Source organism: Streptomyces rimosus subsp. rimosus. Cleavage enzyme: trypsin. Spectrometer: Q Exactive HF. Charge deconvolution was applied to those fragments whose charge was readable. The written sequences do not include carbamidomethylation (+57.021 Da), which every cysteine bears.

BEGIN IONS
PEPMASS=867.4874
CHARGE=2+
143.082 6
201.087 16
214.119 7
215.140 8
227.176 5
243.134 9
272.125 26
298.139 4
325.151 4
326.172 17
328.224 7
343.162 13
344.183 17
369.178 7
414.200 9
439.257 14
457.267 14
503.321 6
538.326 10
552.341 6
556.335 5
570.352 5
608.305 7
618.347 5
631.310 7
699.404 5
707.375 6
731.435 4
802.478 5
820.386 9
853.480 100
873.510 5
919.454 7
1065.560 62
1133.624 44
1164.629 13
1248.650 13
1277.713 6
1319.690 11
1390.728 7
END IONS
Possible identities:
1. LETILVPDPGPGEAVVK (0.90)
Elemental formula: C79H132N18O25 | Error: -0.5 ppm | Matched intensity: 57% | Residues the ladder does not order: L1-E2, P7-D8, P9-G10, P11-K17
Fragment ions: 699.404 = y7, 853.480 = y9 +PG, 1065.560 = y11 +PD, 1164.629 = y12 +V, 1277.713 = y13 +L, 243.134 = b2 +LE, 344.183 = b3 +T, 457.267 = b4 +I, 570.352 = b5 +L, 328.224 = y3-NH3, 326.172 = b3-H2O, 439.257 = b4-H2O, 552.341 = b5-H2O, 215.140 = a2, 201.087 = internal-EA, 227.176 = internal-IL